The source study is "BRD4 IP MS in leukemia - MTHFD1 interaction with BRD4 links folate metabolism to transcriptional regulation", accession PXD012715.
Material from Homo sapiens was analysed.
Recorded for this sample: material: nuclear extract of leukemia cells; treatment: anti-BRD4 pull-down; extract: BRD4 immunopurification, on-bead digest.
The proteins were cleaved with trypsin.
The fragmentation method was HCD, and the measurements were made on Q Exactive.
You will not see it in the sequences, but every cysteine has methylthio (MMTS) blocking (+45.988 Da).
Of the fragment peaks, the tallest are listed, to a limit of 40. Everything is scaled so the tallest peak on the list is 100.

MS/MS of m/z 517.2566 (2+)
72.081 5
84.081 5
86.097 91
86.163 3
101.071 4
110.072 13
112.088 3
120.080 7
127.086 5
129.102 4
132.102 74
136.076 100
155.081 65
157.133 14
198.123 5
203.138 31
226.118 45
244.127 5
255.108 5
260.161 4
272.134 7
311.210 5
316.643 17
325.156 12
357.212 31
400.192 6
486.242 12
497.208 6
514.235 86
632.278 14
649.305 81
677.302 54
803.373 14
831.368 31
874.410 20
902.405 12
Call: RDQNYPGAI, near certain, 99%
Molecular formula: C44H68N14O15
Theoretical neutral mass: 1032.4989 Da
Mass error: -0.2 ppm
Explained intensity: 88%
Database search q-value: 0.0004
Protein match: Protease 1 (P15636)
Position in protein: 342-350
Taxon: Achromobacter lyticus
Measured neutral mass: 1032.499 Da
Specificity: one end was not made by the enzyme
Order not shown by the fragments: R1-D2
Labelled peaks: 86.10 -> immonium L/I | 101.07 -> immonium Q | 112.09 -> immonium R-NH3 | 127.09 -> internal PG-CO | 132.10 -> y1 | 136.08 -> immonium Y | 155.08 -> internal PG | 203.14 -> y2 | 226.12 -> internal PGA | 255.11 -> b2-NH3 | 260.16 -> y3 | 272.13 -> b2 | 357.21 -> y4 | 400.19 -> b3 | 486.24 -> a4 | 497.21 -> b4-NH3 | 514.24 -> b4 | 649.31 -> a5 | 677.30 -> b5 | 803.37 -> a7 | 831.37 -> b7 | 874.41 -> a8 | 902.41 -> b8